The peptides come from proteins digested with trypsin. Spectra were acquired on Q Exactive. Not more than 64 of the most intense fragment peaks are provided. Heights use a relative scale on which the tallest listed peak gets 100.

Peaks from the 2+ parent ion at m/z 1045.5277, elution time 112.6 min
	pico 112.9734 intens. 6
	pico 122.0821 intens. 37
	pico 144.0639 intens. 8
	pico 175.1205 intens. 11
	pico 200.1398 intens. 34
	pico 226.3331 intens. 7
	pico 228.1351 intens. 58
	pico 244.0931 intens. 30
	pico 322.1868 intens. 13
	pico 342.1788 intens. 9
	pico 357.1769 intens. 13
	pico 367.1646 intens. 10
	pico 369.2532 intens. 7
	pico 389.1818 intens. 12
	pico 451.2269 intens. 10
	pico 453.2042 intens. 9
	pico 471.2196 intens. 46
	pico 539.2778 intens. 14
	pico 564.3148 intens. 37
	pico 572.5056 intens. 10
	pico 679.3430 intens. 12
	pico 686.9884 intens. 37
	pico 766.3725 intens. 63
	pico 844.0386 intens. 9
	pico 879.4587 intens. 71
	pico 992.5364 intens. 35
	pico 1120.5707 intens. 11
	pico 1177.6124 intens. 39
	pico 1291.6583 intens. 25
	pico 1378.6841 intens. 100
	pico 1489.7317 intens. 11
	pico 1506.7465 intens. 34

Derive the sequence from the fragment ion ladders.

Charge 2+ and m/z 1045.5277 put the neutral mass of the precursor at 2089.041 Da.

y-ion series, C-terminus onward, starting at 19.018 (water plus a proton):
y1 175.1205: +156.1027 = R
y2 322.1868: +147.0663 = F
y3 451.2269: +129.0401 = E
y4 564.3148: +113.0879 = L/I
y5 679.3430: +115.0282 = D
y6 766.3725: +87.0295 = S
y7 879.4587: +113.0862 = L/I
y8 992.5364: +113.0777 = L/I
y10 1177.6124: +185.0760 = a gap that fits A + N, or G + Q (order open)
y11 1291.6583: +114.0459 = N
y12 1378.6841: +87.0258 = S
y13 1506.7465: +128.0624 = Q
Difference between MH+ and the last y ion: 583.30 = a gap of unknown composition

b series from the N-terminal end, starting value H+ (1.007):
b2 228.1351: +227.1278 = a gap that fits A + R, or L/I + N, or Q + V (order open)
b3 342.1788: +114.0437 = N
b4 471.2196: +129.0408 = E

Given the precursor mass, the b ion at 471.2196 and the y ion at 1506.7465 break bonds that are 113.09 apart: L/I

Combined: <227.1278>NELQSN<185.0760>LLSDLEFR. These steps give only the mass of each gap. Mass does not tell L from I, so L stands for either.

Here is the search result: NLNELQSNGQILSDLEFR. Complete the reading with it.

The gap of 227.1278 is NL, calculated 227.127.
The gap of 185.0760 is GQ, calculated 185.080.
The peptide's calculated mass is 2089.044 Da.

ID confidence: 99%
Peaks accounted for:
y12	1378.6841
y7	879.4587
y6	766.3725
b2	228.1351
b4	471.2196
y10	1177.6124
y4	564.3148
y8	992.5364
a2	200.1398
y13	1506.7465
int NE	244.0931
y11	1291.6583
y2	322.1868
int LNE	357.1769
y5	679.3430
y13-NH3	1489.7317
y1	175.1205
y3	451.2269
b3	342.1788
b4-H2O	453.2042